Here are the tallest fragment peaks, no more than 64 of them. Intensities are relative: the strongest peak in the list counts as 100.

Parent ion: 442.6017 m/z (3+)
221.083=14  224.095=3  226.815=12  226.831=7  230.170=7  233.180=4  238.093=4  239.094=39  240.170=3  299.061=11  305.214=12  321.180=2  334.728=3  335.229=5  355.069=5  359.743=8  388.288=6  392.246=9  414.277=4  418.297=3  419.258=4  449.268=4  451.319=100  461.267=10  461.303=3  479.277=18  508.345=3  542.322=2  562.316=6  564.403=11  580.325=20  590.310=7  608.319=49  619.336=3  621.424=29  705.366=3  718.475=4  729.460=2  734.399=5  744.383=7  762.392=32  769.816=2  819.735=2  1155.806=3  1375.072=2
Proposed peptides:
* (tmtpro)-SSEPGIK(tmtpro) (confidence 99%)
PTMs: a TMTpro tag on the N-terminus and a TMTpro tag on K7; Chemical formula: C46[13C]14H102N10[15N]4O18; Calculated monoisotopic mass: 1324.7848 Da; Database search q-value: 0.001; Protein match: Lipoprotein (Bd2870, Q6MJB1); Location: 128-134; Organism: Bdellovibrio bacteriovorus; Precursor neutral mass: 1324.783 Da; Stretches of unproven order: none
Fragment matches: intact tag 305.214; y4++ 359.743; b1 392.246; y1 451.319; b2-H2O 461.267; b2 479.277; y2 564.403; a3 580.325; b3-H2O 590.310; b3 608.319; y3 621.424; b4 705.366; y4 718.475; a5 734.399; b5-H2O 744.383; b5 762.392

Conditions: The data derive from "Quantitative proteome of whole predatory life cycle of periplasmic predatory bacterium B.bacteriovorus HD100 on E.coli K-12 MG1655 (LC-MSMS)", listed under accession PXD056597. This sample is of Bdellovibrio bacteriovorus HD100 origin. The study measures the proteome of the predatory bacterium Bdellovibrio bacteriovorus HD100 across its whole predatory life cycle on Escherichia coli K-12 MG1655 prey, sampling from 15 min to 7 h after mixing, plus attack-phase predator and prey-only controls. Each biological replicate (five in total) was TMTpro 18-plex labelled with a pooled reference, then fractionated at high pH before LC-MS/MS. Sample conditions: strain: HD100 and K-12 MG1655; material: cell pellet; genotype: wild type; medium: Ca/HEPES buffer. Protease used: trypsin. Spectra from Orbitrap Fusion Lumos.